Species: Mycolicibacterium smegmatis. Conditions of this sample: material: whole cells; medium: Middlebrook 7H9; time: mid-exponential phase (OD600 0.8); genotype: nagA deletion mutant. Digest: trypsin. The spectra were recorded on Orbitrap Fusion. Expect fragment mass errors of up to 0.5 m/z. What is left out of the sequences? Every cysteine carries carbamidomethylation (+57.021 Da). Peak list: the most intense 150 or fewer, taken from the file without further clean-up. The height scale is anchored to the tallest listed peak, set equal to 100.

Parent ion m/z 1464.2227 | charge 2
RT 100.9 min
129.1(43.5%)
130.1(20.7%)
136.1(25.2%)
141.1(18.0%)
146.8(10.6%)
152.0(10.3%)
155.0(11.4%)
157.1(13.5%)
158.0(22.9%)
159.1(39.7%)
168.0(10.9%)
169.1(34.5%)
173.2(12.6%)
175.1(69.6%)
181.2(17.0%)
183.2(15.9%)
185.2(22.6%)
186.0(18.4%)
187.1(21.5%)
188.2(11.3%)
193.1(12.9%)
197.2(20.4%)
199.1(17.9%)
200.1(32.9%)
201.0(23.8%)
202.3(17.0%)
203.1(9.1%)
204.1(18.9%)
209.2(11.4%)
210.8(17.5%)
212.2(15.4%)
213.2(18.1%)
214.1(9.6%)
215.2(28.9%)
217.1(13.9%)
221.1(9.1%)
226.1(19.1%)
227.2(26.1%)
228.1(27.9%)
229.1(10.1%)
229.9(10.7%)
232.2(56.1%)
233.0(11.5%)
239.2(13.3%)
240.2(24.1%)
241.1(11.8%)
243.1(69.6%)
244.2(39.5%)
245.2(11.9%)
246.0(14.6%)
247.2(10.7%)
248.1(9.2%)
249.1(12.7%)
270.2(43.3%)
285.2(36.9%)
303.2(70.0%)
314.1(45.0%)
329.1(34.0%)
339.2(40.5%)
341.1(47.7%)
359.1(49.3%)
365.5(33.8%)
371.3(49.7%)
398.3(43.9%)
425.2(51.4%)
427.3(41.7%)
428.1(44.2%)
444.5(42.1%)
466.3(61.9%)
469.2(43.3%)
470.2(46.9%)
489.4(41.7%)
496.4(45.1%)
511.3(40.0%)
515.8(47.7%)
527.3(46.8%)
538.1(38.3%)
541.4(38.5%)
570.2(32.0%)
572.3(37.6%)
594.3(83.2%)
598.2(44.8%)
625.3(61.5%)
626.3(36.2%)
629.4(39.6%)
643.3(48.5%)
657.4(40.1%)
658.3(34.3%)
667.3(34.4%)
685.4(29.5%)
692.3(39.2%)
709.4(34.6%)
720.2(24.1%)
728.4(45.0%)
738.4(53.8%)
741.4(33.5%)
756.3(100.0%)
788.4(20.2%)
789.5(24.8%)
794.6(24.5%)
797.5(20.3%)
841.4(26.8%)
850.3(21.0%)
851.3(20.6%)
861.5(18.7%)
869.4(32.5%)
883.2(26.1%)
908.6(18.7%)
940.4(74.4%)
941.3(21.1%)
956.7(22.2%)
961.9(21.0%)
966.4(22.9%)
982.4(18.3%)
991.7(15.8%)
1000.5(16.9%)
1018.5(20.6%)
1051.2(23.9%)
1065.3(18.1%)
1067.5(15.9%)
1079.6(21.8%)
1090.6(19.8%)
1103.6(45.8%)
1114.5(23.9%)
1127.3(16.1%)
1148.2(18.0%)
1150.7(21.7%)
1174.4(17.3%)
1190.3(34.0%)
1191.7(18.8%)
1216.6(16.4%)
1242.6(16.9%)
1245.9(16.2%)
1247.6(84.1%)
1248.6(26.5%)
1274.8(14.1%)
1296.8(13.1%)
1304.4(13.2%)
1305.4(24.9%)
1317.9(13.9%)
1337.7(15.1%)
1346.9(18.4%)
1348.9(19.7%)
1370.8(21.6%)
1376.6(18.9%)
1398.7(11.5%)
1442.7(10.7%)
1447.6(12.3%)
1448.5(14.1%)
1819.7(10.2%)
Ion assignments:
m/z 175.1: y1
m/z 232.2: y2
m/z 303.2: y3
m/z 466.3: y4
m/z 594.3: y5
m/z 709.4: y6
m/z 940.4: y9
m/z 1103.6: y10
m/z 1247.6: y12
m/z 1376.6: y13
m/z 1447.6: y14
m/z 243.1: b2
m/z 314.1: b3
m/z 657.4: b7
m/z 756.3: b8
m/z 869.4: b9
m/z 982.4: b10
m/z 1296.8: b13
m/z 157.1: y1-H2O
m/z 285.2: y3-H2O
m/z 738.4: b8-H2O
m/z 728.4: a8
m/z 841.4: a9
m/z 215.2: a2 or y2-NH3
m/z 136.1: Y immonium
m/z 941.3: y9 isotope
m/z 1248.6: y12 isotope
Top hit: IEASAQGVIITNVLAAEGSYGSSDQYAGR (0.99)
Mods: none; Error: +0.0 ppm; Explained intensity: 28%; Bond coverage: 18 of 28; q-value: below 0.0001; Protein match: Arginine--tRNA ligase (argS, Q9X5M0)